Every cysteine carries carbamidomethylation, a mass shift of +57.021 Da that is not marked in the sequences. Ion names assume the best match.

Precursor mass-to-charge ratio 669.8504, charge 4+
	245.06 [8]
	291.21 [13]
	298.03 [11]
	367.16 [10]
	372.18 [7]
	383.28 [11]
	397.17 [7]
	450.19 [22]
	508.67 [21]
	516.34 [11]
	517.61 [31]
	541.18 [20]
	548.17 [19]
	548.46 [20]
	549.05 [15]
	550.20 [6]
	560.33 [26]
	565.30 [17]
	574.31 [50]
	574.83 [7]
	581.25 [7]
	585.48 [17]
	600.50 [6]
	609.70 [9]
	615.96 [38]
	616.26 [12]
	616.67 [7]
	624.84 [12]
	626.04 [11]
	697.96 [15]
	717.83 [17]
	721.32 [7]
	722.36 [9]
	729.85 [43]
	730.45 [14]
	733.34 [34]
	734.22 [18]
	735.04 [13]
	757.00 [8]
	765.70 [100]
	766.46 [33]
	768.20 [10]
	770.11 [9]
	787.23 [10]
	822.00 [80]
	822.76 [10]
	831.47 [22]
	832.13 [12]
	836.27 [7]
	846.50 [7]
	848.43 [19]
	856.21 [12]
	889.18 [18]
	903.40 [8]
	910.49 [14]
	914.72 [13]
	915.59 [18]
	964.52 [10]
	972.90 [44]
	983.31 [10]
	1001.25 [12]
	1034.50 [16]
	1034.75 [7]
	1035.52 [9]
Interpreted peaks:
  765.70 y13^2
  822.00 y14^2
  574.31 b11^2
  972.90 y17^2
  729.85 y12^2
  615.96 y10^2
  733.34 b7
  517.61 b10^2
  560.33 y4
  848.43 b8
  734.22 b7 isotope
  1034.50 b10
  697.96 y18^3
  832.13 b16^2
  367.16 b7^2
  609.70 b12^2
  397.17 y3
Rank 1: LAKESGFDGELADLTDDILIYHLK
Confidence in the match: confident
Other possibilities: none in contention
PTMs: none
Calculated monoisotopic mass: 2675.3694 Da
Intensity explained: 48%
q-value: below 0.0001
Protein: Protein YihD (yihD, P0ADQ1)
Taxon: Escherichia coli
Neutral mass: 2675.372 Da

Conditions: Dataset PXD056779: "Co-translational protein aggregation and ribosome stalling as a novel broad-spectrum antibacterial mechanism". The sample was sourced from Escherichia coli. Conditions of this sample: material: cells. The proteins had been digested by trypsin. Analysis was carried out on LTQ Orbitrap Elite. Expect fragment mass errors of up to 0.5 m/z.